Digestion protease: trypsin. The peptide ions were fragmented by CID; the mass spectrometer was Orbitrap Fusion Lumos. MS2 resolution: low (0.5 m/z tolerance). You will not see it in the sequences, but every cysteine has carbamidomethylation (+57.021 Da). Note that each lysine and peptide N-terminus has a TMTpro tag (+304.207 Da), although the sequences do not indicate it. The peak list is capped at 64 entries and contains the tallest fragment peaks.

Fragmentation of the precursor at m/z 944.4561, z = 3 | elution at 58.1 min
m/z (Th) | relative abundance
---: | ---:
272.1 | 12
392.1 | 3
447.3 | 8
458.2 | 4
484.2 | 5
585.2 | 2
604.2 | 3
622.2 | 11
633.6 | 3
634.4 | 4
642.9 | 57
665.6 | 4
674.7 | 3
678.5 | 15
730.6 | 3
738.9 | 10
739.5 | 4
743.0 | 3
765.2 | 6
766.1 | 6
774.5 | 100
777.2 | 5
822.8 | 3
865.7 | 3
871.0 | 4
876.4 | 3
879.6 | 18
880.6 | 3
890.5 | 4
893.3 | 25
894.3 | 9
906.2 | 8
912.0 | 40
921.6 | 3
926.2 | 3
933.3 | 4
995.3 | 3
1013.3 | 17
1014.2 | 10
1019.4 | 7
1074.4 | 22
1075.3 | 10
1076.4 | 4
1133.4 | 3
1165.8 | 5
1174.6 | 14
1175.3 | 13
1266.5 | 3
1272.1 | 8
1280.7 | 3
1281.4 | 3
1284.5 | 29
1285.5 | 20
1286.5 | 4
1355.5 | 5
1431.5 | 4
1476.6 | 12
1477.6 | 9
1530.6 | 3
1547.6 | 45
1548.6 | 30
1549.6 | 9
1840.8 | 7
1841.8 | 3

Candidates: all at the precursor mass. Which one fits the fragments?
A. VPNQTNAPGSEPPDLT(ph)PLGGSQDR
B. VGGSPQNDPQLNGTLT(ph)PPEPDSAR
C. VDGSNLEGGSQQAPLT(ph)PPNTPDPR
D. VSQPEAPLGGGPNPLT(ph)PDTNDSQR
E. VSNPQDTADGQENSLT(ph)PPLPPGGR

VDGSNLEGGSQQAPLT(ph)PPNTPDPR, labeled C. Number of matched b and y ions: 2 for A, 4 for B, 17 for C, 1 for D and 3 for E.

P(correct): 0.98
Interpreted peaks: [(272.1, "y2"), (447.3, "y8++"), (484.2, "y4"), (585.2, "y5"), (642.9, "y11++"), (678.5, "y12++"), (738.9, "b12++"), (765.2, "b13-H2O++"), (774.5, "b13++"), (777.2, "b5"), (822.8, "b14++"), (879.6, "b15++"), (890.5, "b6"), (893.3, "y8"), (894.3, "y8 M+1"), (912.0, "parent-H3PO4+++"), (1019.4, "b7"), (1074.4, "y9"), (1075.3, "y9 M+1"), (1133.4, "b9"), (1174.6, "b20++"), (1266.5, "y11-H2O"), (1284.5, "y11"), (1285.5, "y11 M+1"), (1355.5, "y12"), (1476.6, "b12"), (1477.6, "b12 M+1"), (1530.6, "b13-NH3"), (1547.6, "b13"), (1548.6, "b13 M+1"), (1840.8, "b16-H3PO4"), (1841.8, "b16-H3PO4 M+1")]